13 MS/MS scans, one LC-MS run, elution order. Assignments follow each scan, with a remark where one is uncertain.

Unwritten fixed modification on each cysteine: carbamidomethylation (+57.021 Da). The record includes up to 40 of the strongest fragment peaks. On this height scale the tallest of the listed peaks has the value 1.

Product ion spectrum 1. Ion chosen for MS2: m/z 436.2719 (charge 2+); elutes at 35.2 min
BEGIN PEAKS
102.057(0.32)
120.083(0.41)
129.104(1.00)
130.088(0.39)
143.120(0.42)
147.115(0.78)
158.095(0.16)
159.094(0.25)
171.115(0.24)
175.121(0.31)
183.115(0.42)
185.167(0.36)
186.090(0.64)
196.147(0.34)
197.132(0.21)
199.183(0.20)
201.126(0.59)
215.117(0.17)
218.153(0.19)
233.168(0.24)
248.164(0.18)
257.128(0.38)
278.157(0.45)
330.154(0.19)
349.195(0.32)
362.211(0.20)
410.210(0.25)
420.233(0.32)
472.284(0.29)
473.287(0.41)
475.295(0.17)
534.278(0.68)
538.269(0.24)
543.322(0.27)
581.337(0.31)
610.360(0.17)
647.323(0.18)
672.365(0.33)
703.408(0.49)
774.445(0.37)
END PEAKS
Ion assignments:
130.09  y(1)-NH3
147.12  y(1)
199.18  a(2)
543.32  y(5)
Call: LITDPALK with an M+1 precursor
Certainty: 0.15
Not ruled out: LLTDPALK with an M+1 precursor - 0.15; something unlisted - 0.70

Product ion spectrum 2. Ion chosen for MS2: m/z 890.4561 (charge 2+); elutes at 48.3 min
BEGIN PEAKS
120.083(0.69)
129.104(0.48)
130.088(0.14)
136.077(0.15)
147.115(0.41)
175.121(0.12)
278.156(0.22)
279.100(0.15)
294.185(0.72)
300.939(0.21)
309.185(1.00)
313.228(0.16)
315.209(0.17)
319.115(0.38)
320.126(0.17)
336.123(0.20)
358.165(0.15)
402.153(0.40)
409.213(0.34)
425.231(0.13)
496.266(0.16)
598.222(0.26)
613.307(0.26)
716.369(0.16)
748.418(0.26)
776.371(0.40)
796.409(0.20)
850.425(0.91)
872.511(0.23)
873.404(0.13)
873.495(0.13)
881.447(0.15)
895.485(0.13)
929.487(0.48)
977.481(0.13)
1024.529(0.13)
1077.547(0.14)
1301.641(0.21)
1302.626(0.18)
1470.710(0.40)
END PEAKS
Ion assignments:
120.08  immonium F
129.10  y(1)-H2O
130.09  y(1)-NH3
147.12  y(1)
278.16  y(2)
313.23  b(3)
425.23  y(3)
496.27  y(4)
850.43  y(8)
881.45  parent-NH3++
929.49  b(8)
1077.55  y(10)
Call: KAIEEMNIPAGEAFMK with an M+1 precursor
Certainty: 0.90
Modified residues: none
Calculated mass: 1777.8743 Da
Protein's organism: Carnobacterium maltaromaticum

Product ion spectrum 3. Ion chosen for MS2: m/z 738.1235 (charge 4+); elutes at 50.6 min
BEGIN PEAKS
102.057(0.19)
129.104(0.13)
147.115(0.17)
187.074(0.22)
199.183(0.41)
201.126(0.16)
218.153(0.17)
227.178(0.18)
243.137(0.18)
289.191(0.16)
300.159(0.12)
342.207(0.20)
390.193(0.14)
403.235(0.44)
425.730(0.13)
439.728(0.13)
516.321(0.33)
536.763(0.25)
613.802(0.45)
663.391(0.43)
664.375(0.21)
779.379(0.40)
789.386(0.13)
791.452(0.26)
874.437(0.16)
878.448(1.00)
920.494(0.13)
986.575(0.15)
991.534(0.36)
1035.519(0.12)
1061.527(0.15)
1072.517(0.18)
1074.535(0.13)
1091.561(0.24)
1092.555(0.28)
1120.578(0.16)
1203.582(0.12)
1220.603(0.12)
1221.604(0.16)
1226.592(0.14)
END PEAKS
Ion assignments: -
Call: none found

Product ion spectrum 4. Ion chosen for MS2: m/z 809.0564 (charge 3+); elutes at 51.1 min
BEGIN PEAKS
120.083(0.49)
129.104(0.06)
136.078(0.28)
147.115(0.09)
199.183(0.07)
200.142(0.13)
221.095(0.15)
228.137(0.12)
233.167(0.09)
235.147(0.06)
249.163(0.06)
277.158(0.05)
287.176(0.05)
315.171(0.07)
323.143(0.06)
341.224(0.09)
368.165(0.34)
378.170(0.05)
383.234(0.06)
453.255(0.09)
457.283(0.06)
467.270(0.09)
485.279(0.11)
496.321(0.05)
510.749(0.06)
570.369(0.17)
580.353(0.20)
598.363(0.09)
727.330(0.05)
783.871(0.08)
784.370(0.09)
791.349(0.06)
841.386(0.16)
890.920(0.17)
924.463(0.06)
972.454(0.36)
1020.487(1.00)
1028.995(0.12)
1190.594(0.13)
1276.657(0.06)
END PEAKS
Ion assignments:
120.08  immonium F
129.10  y(1)-H2O
136.08  immonium Y
147.12  y(1)
221.10  b(2)
249.16  internal IY-CO
277.16  internal IY
368.17  b(3)
378.17  internal YVD
727.33  y(13)++
783.87  y(14)++
784.37  y(14)++ 13C
841.39  y(15)++
890.92  y(16)++
924.46  y(8)
972.45  y(17)++
1020.49  y(18)-NH3++
1029.00  y(18)++
Call: YGFIYVDLDDNGQGTGNRYEK with an M+1 precursor
Certainty: 0.90
Modified residues: none
Calculated mass: 2423.1030 Da
Protein's organism: Carnobacterium maltaromaticum

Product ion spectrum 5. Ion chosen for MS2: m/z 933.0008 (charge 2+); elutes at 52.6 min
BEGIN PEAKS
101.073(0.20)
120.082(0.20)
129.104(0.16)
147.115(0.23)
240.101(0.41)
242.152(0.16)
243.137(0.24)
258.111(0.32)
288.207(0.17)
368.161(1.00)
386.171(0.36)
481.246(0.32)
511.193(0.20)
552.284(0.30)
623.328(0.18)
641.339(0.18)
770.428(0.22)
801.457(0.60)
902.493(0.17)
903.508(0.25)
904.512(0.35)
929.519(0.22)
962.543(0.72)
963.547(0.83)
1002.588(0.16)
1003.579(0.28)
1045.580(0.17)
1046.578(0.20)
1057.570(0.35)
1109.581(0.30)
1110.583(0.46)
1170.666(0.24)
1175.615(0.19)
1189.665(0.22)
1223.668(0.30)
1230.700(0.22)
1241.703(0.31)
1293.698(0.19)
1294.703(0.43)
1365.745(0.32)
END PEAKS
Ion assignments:
101.07  immonium Q
129.10  y(1)-H2O
147.12  y(1)
240.10  b(2)-H2O
258.11  b(2)
368.16  b(3)-H2O
386.17  b(3)
481.25  b(4)-H2O
552.28  b(5)-H2O
623.33  b(6)-H2O
641.34  b(6)
962.54  y(8)
963.55  y(8) 13C
1045.58  y(9)-CH4SO
1046.58  y(9)-CH4SO 13C
1109.58  y(9)
1110.58  y(9) 13C
1293.70  y(11)
1294.70  y(11) 13C
Call: EQQLAAIM[Oxidation]PLYQNLSK with an M+2 precursor
Certainty: 0.90
Modified residues: oxidation on M8
Calculated mass: 1861.9608 Da
Protein's organism: Carnobacterium maltaromaticum

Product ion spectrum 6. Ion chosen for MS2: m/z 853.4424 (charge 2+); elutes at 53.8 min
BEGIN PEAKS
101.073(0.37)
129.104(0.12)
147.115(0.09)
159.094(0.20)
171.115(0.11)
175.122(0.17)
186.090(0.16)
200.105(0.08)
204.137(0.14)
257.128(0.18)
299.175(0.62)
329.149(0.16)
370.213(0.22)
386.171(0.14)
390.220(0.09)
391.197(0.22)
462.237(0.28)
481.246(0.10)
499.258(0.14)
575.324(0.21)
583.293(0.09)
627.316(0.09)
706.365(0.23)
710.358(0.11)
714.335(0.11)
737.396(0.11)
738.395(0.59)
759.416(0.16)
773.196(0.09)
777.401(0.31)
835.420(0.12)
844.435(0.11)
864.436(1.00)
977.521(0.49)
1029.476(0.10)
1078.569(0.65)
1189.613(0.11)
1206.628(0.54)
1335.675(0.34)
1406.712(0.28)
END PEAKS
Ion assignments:
101.07  immonium Q
171.12  b(2)
175.12  y(1)
186.09  internal GQ
200.11  internal QA
257.13  internal GQA
299.18  b(3)
329.15  internal QAE
370.21  b(4)
386.17  internal GQAE
391.20  y(3)
462.24  y(4)
481.25  b(5)-H2O
499.26  b(5)
575.32  y(5)
627.32  b(6)
706.37  y(6)
710.36  b(7)-H2O
777.40  y(7)
844.44  parent-NH3++
864.44  y(8)
977.52  y(9)
1078.57  y(10)
1189.61  y(11)-NH3
1206.63  y(11)
1335.68  y(12)
1406.71  y(13)
Call: IGQAEQTISAMLASER with an M+1 precursor
Certainty: 0.99
Modified residues: none
Calculated mass: 1703.8512 Da
Protein's organism: Carnobacterium maltaromaticum

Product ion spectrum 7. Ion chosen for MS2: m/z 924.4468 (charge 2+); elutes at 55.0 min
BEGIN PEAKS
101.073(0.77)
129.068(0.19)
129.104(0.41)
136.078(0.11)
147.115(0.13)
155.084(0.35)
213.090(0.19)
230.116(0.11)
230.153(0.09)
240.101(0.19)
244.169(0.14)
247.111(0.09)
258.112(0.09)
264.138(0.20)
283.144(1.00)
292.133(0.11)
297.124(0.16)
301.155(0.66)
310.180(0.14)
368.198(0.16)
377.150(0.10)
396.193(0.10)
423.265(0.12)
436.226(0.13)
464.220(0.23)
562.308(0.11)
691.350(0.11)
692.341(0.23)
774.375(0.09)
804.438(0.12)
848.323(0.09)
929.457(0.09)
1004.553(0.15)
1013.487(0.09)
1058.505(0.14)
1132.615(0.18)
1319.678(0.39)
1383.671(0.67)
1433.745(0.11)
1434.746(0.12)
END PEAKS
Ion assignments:
101.07  immonium Q
129.10  y(1)-H2O
136.08  immonium Y
147.12  y(1)
155.08  b(2)-H2O
213.09  internal PD
230.12  internal TQ
264.14  internal QY-CO
283.14  b(3)-H2O
292.13  internal QY
301.16  b(3)
310.18  y(2)
423.27  y(3)
436.23  a(4)
464.22  b(4)
692.34  y(11)++
929.46  y(7)
1058.51  y(8)
1319.68  y(11)-CH4SO
1383.67  y(11)
Call: ATQYPDIEM[Oxidation]MDILYK with an M+1 precursor
Certainty: 0.50
Not ruled out: ATQYPDIEMM[Oxidation]DILYK with an M+1 precursor - 0.50

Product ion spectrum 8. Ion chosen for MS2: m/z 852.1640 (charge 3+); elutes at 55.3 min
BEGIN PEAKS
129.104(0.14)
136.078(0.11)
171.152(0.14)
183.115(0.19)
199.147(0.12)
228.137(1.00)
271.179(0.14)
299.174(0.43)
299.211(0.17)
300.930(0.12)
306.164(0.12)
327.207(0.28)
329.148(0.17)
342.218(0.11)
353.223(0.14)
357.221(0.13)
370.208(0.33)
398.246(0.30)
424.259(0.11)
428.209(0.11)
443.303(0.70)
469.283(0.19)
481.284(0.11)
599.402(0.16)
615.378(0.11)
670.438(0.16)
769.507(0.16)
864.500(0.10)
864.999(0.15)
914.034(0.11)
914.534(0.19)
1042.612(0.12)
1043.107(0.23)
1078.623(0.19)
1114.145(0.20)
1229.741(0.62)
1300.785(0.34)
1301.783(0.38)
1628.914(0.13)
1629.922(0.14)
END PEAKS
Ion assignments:
129.10  y(1)-H2O
136.08  immonium Y
171.15  internal VV-CO
199.15  internal VV
228.14  b(3)
299.17  internal VAAG
299.21  a(4)
327.21  b(4)
329.15  internal VND
357.22  internal GSIV
398.25  b(5)
443.30  y(4)
469.28  b(6)
615.38  y(12)++
670.44  y(7)
769.51  y(8)
864.50  y(17)++
865.00  y(17)++ 13C
914.03  y(18)++
914.53  y(18)++ 13C
1042.61  y(21)++
1043.11  y(21)++ 13C
1229.74  y(12)
1300.79  y(13)
1301.78  y(13) 13C
1628.91  y(16)
1629.92  y(16) 13C
Call: GAVVAAGSIVVNDVAPYTVVAGVPAKK with an M+2 precursor
Certainty: 0.45
Not ruled out: GAVVAAGSIVVN[Deamidated]DVAPYTVVAGVPAKK with an M+1 precursor - 0.40
Protein's organism: Carnobacterium maltaromaticum

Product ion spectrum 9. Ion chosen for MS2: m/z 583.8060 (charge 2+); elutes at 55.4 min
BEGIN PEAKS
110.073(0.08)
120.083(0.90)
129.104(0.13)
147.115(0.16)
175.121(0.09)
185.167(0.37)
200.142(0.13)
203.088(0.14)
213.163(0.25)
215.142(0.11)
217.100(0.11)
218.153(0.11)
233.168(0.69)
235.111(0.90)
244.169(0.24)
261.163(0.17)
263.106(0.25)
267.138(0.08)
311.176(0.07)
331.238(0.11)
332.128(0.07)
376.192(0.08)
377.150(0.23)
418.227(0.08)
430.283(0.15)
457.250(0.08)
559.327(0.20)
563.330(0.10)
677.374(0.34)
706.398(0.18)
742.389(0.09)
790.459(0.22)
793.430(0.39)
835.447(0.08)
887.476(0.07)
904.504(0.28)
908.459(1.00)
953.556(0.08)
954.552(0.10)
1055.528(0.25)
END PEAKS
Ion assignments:
120.08  immonium F
129.10  y(1)-H2O
147.12  y(1)
200.14  y(2)-H2O
218.15  y(2)
235.11  a(2)
263.11  b(2)
331.24  y(3)
377.15  b(3)
563.33  y(5)
677.37  y(6)
790.46  y(7)
887.48  y(8)-NH3
904.50  y(8)
Call: N[Deamidated]FNINTMLAK
Certainty: 0.98
Modified residues: deamidation on N1
Calculated mass: 1165.5801 Da

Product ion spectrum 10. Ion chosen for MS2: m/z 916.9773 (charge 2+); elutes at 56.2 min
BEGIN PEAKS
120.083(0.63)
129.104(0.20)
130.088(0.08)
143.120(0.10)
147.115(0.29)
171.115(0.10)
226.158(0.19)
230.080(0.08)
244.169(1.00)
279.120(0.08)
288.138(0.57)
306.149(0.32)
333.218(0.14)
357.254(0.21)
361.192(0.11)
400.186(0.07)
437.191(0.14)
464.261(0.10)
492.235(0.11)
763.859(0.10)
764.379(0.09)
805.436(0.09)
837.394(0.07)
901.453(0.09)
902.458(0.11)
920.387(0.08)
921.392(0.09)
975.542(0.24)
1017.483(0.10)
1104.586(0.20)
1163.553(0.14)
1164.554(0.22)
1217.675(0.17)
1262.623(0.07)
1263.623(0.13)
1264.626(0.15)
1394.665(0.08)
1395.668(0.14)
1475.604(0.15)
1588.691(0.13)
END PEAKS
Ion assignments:
129.10  y(1)-H2O
130.09  y(1)-NH3
143.12  a(2)
147.12  y(1)
171.12  b(2)
333.22  y(3)
400.19  b(4)
464.26  y(4)
805.44  y(7)
975.54  y(9)
1104.59  y(10)
1217.68  y(11)
Call: GLNDSQLEGLNNLMSVK with an M+1 precursor
Certainty: 0.98
Modified residues: none
Calculated mass: 1830.9146 Da
Protein's organism: Carnobacterium maltaromaticum

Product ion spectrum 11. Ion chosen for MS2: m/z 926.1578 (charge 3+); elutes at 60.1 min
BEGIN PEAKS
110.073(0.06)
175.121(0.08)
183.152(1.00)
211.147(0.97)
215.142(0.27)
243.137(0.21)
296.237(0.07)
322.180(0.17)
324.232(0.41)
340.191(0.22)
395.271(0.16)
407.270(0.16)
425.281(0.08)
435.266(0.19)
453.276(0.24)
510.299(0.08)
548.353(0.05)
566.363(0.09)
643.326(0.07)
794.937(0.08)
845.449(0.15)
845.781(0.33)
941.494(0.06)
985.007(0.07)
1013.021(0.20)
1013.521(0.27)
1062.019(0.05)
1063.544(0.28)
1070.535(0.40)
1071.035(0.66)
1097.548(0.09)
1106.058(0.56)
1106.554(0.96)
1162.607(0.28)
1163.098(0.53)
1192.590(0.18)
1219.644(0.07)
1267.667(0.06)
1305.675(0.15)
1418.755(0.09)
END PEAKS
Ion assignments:
110.07  immonium H
175.12  y(1)
215.14  a(2)
243.14  b(2)
322.18  b(3)-H2O
324.23  internal LPI
340.19  b(3)
395.27  internal PIIA
425.28  a(4)
435.27  b(4)-H2O
453.28  b(4)
510.30  internal PIIAN[Deamidated]
548.35  b(5)-H2O
566.36  b(5)
643.33  y(5)
794.94  y(14)++
845.45  y(23)+++
845.78  y(23)+++ 13C
1013.02  y(18)++
1013.52  y(18)++ 13C
1062.02  y(19)-NH3++
1063.54  y(9)
1070.54  y(19)++
1071.04  y(19)++ 13C
1097.55  y(20)-NH3++
1106.06  y(20)++
1106.55  y(20)++ 13C
1192.59  y(10)
1267.67  y(23)++
1305.68  y(11)
1418.76  y(12)
Call: ELPIIAN[Deamidated]GSYEGLLLEHPSVYAYAR
Certainty: 0.80
Not ruled out: something unlisted - 0.20

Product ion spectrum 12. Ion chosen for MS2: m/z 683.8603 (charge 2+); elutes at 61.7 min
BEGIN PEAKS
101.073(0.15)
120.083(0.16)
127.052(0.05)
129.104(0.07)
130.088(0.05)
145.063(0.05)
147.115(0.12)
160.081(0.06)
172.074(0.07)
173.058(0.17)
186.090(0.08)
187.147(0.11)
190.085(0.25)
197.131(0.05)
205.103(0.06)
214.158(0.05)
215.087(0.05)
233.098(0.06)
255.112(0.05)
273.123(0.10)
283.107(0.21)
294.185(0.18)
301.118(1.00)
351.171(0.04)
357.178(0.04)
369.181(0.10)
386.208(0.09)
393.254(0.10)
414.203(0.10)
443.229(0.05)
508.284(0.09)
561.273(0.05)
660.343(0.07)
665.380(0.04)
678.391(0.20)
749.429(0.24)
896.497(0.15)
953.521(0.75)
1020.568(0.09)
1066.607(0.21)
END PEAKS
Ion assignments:
101.07  immonium Q
120.08  immonium F
129.10  y(1)-H2O
130.09  y(1)-NH3
145.06  a(2)
147.12  y(1)
173.06  b(2)
186.09  internal GQ
273.12  a(3)
283.11  b(3)-H2O
294.19  y(2)
301.12  b(3)
386.21  a(4)
393.25  y(3)
414.20  b(4)
508.28  y(4)
678.39  y(6)
749.43  y(7)
896.50  y(8)
953.52  y(9)
1066.61  y(10)
Call: N[Deamidated]GQIGFAGLDVFK
Certainty: 0.98
Modified residues: deamidation on N1
Calculated mass: 1365.6929 Da
Protein's organism: Carnobacterium maltaromaticum

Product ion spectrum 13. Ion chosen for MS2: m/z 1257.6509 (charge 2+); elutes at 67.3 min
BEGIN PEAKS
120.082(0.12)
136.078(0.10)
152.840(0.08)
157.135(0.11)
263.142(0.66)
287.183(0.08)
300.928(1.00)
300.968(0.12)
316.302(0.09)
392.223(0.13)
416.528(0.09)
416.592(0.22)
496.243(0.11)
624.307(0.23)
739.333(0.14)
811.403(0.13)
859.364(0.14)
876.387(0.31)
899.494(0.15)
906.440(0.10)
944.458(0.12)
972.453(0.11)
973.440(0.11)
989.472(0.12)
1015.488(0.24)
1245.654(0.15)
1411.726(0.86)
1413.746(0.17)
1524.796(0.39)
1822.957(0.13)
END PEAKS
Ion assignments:
120.08  immonium F
136.08  immonium Y
157.14  a(2)
263.14  internal VY
496.24  y(4)
624.31  y(6)
739.33  y(7)
859.36  b(8)-NH3
876.39  b(8)
972.45  b(9)-NH3
989.47  b(9)
1015.49  y(9)
1411.73  y(13)
1524.80  y(14)
1822.96  y(17)
Call: AIFDDENAILPLSVYLDGAYGEK with an M+1 precursor
Certainty: 0.90
Modified residues: none
Calculated mass: 2512.2373 Da
Protein's organism: Carnobacterium maltaromaticum

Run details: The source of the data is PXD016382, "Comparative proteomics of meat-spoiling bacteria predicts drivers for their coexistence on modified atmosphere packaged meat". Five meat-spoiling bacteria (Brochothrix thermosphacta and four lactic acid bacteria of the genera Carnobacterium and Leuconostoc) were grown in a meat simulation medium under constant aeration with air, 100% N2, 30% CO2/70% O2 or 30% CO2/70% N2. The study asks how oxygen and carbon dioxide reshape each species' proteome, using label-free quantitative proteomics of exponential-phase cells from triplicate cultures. Recorded for this sample: material: bacterial cells; medium: meat simulation medium; time: exponential growth phase. The proteins underwent trypsin digestion. MS/MS on Q Exactive HF-X, fragmentation by HCD.